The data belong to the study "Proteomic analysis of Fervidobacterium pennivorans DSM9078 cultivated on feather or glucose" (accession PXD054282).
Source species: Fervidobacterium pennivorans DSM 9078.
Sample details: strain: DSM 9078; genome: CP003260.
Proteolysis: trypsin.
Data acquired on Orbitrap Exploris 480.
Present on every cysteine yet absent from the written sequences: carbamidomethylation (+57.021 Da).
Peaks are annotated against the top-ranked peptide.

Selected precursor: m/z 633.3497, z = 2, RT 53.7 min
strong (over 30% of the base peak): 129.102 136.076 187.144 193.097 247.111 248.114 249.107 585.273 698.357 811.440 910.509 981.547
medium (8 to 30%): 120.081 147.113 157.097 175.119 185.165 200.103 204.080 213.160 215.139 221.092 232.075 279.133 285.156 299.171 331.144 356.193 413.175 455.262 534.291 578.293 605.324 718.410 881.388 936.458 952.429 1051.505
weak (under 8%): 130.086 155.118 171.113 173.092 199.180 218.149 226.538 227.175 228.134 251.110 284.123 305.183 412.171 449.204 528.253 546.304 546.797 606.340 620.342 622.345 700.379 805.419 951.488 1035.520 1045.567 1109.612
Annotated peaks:
y1 175.119
y4 528.253
y5 585.273
y6 698.357
y7 811.440
y8 910.509
y9 981.547
y10 1109.612
b2 157.097
b3 285.156
b4 356.193
b5 455.262
y10-NH3²⁺ 546.797
a2 129.102
int(VQA) 299.171
Best hit: GVQAVIIGHSER
Conf.: 0.99
Mods: none; Chemical formula: C54H92N18O17; Calculated mass: 1264.6888 Da; Explained intensity: 32%; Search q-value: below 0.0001; Protein: Triosephosphate isomerase (tpiA, H9UA75); Taxon: Fervidobacterium pennivorans; Measured neutral mass: 1264.685 Da; Specificity: one end was not made by the enzyme; Order taken from the database: G1-V2, H9-E11